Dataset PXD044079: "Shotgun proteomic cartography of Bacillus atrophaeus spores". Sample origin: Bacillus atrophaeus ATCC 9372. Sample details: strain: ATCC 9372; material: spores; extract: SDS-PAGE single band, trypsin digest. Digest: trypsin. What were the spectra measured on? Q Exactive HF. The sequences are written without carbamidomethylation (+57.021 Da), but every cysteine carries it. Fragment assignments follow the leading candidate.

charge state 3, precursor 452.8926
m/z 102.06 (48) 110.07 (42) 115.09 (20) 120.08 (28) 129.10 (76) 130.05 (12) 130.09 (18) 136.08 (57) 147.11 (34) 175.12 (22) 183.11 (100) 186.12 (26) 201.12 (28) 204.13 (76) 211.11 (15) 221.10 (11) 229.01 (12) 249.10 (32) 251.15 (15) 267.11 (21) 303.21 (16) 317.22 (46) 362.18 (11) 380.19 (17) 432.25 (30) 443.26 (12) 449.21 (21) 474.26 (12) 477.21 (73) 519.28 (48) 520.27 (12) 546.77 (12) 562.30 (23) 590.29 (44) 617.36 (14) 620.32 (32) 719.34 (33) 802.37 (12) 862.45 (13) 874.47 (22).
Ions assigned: 147.11 is y1 +K, 204.13 is y2 +G, 317.22 is y3 +I, 432.25 is y4 +D, 519.28 is y5 +S, 620.32 is y6 +T, 862.45 is y8 +LE, 129.10 is y1-H2O, 130.09 is y1-NH3, 186.12 is y2-H2O, 211.11 is b2-H2O, 477.21 is b4-H2O, 590.29 is b5-H2O, 719.34 is b6-H2O, 102.06 is a1, 201.12 is a2, 249.10 is internal-EH-H2O, 251.15 is internal-HL, 267.11 is internal-EH, 362.18 is internal-EHL-H2O, 380.19 is internal-EHL, 110.07 is immonium H
Shortlist: {"EVEHLETSDIGK": 0.99}
PTMs: none
Chemical formula: C57H93N15O23
Theoretical neutral mass: 1355.6569 Da
Error: -0.7 ppm
Matched intensity: 65%
Bond coverage: 7 of 11
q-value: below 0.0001
Protein match: Dihydroxyacetone/glyceraldehyde kinase (BATR1942_05715, A0ABM5LWF2)
Protein's organism: Bacillus atrophaeus